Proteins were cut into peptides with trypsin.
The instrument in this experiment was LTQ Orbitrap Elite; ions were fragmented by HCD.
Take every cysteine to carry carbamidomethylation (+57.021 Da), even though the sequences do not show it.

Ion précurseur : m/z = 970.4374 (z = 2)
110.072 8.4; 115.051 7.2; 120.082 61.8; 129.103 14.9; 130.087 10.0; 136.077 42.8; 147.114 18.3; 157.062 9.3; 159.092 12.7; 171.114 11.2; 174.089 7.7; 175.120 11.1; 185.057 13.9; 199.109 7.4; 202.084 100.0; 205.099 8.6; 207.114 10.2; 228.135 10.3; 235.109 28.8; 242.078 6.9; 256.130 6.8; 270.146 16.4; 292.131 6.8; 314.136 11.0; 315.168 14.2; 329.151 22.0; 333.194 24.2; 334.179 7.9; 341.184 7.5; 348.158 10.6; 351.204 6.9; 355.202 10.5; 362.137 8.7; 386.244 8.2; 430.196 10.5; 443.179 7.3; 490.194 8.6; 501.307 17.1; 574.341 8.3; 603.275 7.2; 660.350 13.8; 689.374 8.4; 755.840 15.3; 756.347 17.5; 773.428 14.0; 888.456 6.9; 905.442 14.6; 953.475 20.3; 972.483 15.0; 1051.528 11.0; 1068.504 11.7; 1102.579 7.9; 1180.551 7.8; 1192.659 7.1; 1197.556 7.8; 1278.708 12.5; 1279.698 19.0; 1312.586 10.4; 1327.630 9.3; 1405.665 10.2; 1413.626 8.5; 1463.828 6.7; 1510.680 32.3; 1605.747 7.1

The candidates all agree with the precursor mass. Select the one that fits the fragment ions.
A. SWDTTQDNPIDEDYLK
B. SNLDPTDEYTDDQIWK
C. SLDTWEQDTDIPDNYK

Candidate B, SNLDPTDEYTDDQIWK.

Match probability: 99%
Fragment matches:
129.103  y1-H2O
130.087  y1-NH3
136.077  imm(Y)
147.114  y1
159.092  imm(W)
171.114  PT-CO internal
174.089  a2
185.057  b2-NH3
199.109  PT internal
202.084  b2
228.135  NL internal
314.136  DPT internal
315.168  b3
333.194  y2
430.196  b4
443.179  PTDE internal
574.341  y4
689.374  y5
755.840  y12^2+
756.347  y12^2+ 13C
905.442  y7
1068.504  y8
1197.556  y9
1312.586  y10
1413.626  y11
1510.680  y12